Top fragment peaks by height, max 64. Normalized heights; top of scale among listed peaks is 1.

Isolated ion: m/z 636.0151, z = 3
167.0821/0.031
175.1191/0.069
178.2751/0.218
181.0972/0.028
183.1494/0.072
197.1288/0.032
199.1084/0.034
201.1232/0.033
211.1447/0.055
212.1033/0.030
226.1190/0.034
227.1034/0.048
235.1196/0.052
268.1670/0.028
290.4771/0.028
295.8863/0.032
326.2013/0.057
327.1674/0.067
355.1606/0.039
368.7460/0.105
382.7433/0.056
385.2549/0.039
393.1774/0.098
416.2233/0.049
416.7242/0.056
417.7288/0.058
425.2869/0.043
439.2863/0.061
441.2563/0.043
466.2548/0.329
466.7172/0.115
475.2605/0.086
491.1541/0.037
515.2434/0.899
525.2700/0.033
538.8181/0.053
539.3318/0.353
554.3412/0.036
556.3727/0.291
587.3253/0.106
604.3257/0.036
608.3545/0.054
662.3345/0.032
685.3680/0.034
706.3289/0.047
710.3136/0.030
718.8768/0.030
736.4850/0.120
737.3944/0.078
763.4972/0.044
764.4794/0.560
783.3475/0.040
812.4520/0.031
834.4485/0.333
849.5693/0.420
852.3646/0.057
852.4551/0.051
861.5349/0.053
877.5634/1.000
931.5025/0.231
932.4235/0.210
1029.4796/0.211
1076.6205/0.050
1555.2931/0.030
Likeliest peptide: GGGLRLPLLPPES(+79.97)PGPLR [0.99]
PTMs: phosphorylation on S13 | Theoretical neutral mass: 1905.0237 Da | Backbone bonds with an ion: 10 of 17 | Observed mass: 1905.023 Da | Residues the ladder does not order: G1-R5, P11-E12, P14-G15, P16-L17
Peak assignments: y1 (175.1191); internal LP-CO (183.1494); internal PE-CO (199.1084); internal LP (211.1447); internal PE (227.1034); internal GPL (268.1670); b7++ (326.2013); b8++ (382.7433); y3 (385.2549); y8-H3PO4++ (417.7288); b9++ (439.2863); b5 (441.2563); y9-H3PO4++ (466.2548); y8++ (466.7172); internal PPES(+79.97) (491.1541); y9++ (515.2434); y5 (539.3318); b6 (554.3412); y6-H3PO4 (608.3545); y6 (706.3289); a8 (736.4850); y7-H3PO4 (737.3944); b8 (764.4794); y8-H3PO4 (834.4485); a9 (849.5693); b9 (877.5634); y9-H3PO4 (931.5025); y8 (932.4235); y9 (1029.4796)

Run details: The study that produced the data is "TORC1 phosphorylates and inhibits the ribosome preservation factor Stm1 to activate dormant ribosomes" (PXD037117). The study's record names Saccharomyces cerevisiae and Homo sapiens. Sample details: extract: phosphopeptides (Fe(III)-IMAC enrichment). Mass spectrometer: Orbitrap Fusion Lumos.